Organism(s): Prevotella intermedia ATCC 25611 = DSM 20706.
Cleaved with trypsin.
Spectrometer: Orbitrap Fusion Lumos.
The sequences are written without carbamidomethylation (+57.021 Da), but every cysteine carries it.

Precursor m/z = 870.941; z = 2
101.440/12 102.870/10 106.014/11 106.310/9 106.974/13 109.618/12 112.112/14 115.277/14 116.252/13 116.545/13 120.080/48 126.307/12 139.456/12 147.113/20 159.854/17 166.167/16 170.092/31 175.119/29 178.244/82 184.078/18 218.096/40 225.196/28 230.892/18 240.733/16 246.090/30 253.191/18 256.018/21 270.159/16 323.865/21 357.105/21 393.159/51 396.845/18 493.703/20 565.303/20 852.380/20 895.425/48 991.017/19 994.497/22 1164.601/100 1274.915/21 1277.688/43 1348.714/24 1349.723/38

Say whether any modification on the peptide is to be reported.
No, none.

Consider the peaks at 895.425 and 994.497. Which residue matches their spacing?
With a residue mass of 99.068, valine (V) matches the gap of 99.072.

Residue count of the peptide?
Length: 14 residues.

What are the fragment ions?
y(1) +R = 175.119 | y(6) = 895.425 | y(7) +V = 994.497 | y(9) +GL = 1164.601 | y(10) +L = 1277.688 | y(11) +A = 1348.714 | b(2) +NM = 246.090 | b(3) +F = 393.159 | a(2) = 218.096 | immonium F = 120.080 | y(11) 13C = 1349.723

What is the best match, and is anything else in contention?
NMFALGLVCWLFNR
Reliability: very high, 99%

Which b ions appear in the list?
b2 and b3.